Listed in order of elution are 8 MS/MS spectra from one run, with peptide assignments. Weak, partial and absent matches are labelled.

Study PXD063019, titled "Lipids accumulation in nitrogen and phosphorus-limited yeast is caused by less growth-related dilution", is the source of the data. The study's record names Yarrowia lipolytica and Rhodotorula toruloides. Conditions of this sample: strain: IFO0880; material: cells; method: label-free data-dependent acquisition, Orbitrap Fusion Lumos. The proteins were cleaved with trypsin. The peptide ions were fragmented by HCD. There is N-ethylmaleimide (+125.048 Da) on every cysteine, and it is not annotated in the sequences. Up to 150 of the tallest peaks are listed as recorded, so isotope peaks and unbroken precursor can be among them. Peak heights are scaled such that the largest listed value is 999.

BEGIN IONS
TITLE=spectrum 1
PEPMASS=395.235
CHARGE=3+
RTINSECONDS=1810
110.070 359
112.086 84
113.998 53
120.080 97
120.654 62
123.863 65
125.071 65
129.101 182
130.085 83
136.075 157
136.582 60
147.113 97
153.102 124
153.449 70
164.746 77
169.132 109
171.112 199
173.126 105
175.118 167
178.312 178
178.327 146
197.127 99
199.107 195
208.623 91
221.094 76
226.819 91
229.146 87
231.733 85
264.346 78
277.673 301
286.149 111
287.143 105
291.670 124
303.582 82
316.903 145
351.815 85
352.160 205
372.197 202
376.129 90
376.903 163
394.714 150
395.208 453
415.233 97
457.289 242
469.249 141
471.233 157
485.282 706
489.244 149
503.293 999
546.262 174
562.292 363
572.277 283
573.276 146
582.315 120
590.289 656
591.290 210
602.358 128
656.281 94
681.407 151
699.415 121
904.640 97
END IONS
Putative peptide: ARSGIPVTVQR (90%)
Theoretical neutral mass: 1182.6833 Da
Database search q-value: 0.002
What each peak is:
mz,ion
503.293,y4
485.282,b5
457.289,a5
372.197,b4
175.118,y1
681.407,b7
602.358,y5
291.670,b6++
699.415,y6
286.149,y2-NH3
112.086,imm(R-NH3)

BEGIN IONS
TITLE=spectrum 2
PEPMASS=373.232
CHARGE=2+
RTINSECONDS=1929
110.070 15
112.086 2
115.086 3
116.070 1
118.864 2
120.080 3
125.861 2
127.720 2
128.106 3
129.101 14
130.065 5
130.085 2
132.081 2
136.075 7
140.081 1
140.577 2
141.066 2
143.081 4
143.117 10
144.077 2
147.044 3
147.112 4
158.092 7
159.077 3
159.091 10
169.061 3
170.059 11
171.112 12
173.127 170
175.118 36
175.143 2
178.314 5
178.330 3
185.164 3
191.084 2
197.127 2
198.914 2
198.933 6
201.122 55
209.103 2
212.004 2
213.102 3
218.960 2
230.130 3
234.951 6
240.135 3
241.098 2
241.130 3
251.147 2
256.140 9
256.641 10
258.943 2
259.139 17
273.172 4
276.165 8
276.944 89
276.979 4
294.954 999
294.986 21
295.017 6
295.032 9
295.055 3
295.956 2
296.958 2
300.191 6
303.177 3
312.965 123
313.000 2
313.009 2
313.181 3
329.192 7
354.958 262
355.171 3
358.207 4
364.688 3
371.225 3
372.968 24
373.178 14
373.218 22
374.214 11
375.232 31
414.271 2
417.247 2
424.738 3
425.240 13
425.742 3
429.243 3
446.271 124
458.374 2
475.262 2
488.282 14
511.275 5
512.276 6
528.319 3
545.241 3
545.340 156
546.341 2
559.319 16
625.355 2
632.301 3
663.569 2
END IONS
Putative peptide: SLVAVTR (60%); alternatively SLVSLAR (20%)
What each peak is (first sequence):
mz,ion
173.127,a2
545.340,y5
446.271,y4
201.122,b2
175.118,y1
375.232,y3
259.139,y2-NH3
276.165,y2
158.092,y1-NH3
300.191,b3
358.207,y3-NH3
273.172,y5++
528.319,y5-NH3
429.243,y4-NH3
371.225,b4
546.341,y5 13C
112.086,imm(R-NH3)

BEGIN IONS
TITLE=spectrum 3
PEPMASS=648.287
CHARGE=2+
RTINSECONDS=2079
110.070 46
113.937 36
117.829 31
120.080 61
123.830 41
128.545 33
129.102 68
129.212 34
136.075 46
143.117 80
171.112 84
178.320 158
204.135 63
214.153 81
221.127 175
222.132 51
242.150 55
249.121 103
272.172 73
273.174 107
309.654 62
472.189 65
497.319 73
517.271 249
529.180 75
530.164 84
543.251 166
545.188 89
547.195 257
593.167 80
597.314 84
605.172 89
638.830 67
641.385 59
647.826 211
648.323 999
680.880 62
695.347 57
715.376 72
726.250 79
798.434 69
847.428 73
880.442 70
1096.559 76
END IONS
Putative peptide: unassigned

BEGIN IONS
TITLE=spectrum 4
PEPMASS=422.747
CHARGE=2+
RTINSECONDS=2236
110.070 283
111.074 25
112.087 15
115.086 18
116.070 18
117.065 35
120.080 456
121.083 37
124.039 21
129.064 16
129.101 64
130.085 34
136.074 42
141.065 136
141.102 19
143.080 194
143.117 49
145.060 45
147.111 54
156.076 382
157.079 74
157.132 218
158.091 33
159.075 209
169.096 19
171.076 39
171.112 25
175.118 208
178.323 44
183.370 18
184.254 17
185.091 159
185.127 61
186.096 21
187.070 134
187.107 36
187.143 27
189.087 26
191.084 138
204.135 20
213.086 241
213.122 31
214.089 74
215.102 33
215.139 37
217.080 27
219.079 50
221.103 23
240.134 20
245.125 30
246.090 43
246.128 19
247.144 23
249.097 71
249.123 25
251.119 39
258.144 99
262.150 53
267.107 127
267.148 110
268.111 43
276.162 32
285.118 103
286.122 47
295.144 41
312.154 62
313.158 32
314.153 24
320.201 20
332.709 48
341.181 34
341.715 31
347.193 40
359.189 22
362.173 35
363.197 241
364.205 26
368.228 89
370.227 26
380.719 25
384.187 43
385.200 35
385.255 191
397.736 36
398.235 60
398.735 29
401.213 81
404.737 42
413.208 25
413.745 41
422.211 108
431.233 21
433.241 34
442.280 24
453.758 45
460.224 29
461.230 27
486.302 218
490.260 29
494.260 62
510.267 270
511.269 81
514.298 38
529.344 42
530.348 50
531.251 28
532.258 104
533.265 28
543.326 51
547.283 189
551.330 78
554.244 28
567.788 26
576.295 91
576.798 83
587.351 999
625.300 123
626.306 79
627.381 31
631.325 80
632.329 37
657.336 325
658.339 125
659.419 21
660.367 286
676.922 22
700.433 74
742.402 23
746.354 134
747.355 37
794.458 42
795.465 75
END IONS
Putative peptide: ASVTLPTR (25%)
What each peak is:
mz,ion
587.351,y5
486.302,y4
159.075,b2
175.118,y1
141.065,b2-H2O
258.144,b3
413.745,prec-H2O++
341.181,b4-H2O
158.091,y1-NH3
276.162,y2
359.189,b4
240.134,b3-H2O
112.087,imm(R-NH3)

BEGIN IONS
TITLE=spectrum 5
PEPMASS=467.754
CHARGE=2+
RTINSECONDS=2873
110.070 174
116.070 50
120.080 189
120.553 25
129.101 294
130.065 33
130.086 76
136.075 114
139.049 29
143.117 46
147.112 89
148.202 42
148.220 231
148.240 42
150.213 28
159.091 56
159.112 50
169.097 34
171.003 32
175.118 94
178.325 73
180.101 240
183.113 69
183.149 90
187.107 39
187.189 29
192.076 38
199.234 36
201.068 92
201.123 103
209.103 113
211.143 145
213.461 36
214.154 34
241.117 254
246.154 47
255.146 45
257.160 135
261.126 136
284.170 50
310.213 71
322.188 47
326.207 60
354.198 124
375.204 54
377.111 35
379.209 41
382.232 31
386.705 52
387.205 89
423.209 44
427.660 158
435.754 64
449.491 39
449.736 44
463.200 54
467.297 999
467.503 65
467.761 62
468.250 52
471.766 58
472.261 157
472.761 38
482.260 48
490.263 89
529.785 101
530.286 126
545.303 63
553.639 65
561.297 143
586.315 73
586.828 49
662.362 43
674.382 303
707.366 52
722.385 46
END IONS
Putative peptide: not identified

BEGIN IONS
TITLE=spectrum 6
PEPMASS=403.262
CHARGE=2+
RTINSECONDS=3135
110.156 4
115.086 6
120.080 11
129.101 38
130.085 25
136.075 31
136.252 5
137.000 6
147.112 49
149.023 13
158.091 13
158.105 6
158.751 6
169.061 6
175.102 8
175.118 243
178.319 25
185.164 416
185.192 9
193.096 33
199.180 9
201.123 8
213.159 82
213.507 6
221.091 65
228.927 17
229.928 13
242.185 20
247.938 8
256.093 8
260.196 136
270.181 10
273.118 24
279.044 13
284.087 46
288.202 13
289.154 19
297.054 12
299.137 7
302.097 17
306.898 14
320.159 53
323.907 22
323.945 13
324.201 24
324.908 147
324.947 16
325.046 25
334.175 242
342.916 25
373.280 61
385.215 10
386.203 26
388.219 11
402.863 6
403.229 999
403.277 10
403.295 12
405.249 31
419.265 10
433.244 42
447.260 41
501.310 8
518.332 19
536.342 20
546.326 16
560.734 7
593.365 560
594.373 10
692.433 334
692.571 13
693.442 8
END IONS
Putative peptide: IVGYLLK (95%)
Theoretical neutral mass: 804.5109 Da
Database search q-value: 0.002
What each peak is:
mz,ion
593.365,y5
185.164,a2
692.433,y6
334.175,int GYL
260.196,y2
213.159,b2
221.091,int GY
373.280,y3
320.159,int VGY
147.112,y1
433.244,b4
447.260,int GYLL
129.101,y1-H2O
193.096,int GY-CO
136.075,imm(Y)
405.249,a4
130.085,y1-NH3
242.185,a3
536.342,y4
518.332,y4-H2O
546.326,b5
594.373,y5 13C
270.181,b3
693.442,y6 13C

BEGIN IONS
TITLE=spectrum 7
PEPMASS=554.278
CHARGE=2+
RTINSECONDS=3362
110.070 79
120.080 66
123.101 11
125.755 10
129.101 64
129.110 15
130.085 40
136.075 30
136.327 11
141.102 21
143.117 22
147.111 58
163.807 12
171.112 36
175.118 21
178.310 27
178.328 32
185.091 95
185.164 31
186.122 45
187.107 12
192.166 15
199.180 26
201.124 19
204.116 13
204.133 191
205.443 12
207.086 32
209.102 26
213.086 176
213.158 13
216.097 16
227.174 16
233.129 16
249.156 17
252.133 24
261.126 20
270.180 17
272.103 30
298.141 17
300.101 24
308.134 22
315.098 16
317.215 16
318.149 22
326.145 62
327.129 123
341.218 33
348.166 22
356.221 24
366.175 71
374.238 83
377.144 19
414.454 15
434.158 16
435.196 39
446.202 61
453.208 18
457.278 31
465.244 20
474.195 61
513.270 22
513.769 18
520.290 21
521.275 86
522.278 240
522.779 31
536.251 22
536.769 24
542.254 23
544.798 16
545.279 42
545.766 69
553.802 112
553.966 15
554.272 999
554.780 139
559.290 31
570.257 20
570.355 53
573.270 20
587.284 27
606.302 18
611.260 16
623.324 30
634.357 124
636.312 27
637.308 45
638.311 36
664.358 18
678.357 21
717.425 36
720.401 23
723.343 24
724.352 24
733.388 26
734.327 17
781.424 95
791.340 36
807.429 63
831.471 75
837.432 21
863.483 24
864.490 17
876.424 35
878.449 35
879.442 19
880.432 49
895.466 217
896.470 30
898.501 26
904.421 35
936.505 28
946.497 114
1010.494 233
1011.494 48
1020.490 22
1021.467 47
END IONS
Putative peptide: unassigned

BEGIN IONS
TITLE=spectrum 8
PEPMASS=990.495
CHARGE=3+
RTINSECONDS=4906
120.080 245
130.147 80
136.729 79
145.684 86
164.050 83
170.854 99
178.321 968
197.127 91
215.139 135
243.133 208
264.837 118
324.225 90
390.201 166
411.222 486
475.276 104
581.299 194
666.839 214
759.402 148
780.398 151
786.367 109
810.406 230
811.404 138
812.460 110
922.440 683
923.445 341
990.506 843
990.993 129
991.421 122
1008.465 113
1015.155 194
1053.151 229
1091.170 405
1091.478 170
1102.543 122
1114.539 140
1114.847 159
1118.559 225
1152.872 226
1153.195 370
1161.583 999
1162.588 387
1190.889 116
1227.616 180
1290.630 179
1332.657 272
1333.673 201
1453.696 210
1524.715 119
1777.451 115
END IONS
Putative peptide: M(+15.99)LDHPNVVPVVDIAYEPADAQNFTLGK (90%)
Theoretical neutral mass: 2968.4641 Da
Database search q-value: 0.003
What each peak is:
mz,ion
1161.583,y11
922.440,b8
411.222,int PVVD
1162.588,y11 13C
923.445,b8 13C
1332.657,b12
120.080,imm(F)
810.406,y15-H2O++
1118.559,b10
666.839,b12++
1453.696,y13
581.299,y11++
1290.630,y12
1524.715,y14
197.127,b2-CH4SO